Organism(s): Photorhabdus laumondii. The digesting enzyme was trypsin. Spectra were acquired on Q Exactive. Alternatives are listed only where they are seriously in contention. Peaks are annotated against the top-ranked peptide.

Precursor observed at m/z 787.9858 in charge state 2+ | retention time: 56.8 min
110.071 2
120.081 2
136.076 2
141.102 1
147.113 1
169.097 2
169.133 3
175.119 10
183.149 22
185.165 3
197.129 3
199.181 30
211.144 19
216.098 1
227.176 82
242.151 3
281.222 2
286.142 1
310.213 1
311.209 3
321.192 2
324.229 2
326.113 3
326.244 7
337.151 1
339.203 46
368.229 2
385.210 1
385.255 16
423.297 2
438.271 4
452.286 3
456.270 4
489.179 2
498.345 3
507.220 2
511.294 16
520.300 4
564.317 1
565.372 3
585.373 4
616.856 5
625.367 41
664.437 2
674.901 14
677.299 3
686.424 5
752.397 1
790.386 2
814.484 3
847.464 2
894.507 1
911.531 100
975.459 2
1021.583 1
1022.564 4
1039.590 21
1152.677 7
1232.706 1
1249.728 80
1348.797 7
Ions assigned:
- 175.119: y1
- 385.255: y3
- 498.345: y4
- 585.373: y5
- 686.424: y6
- 814.484: y7
- 911.531: y8
- 456.270: y8++
- 1039.590: y9
- 520.300: y9++
- 1152.677: y10
- 1249.728: y11
- 625.367: y11++
- 1348.797: y12
- 674.901: y12++
- 227.176: b2
- 326.244: b3
- 423.297: b4
- 664.437: b6
- 368.229: y3-NH3
- 894.507: y8-NH3
- 1021.583: y9-H2O
- 1022.564: y9-NH3
- 511.294: y9-H2O++
- 1232.706: y11-NH3
- 616.856: y11-NH3++
- 199.181: a2
- 169.133: int(VP-CO)
- 183.149: int(PI-CO)
- 197.129: int(VP)
- 211.144: int(PI)
- 242.151: int(IQ)
- 310.213: int(LVP)
- 324.229: int(IPI)
- 339.203: int(PIQ)
- 438.271: int(VPIQ)
- 564.317: int(PIQPQ)
Candidate peptides:
1. ILVPIQPQTSIPIR: high, 99%
Mods: none; Molecular formula: C73H127N19O19; Precursor mass error: +0.9 ppm; Explained intensity: 92%; Measured neutral mass: 1573.957 Da; Residues the ladder does not order: P12-I13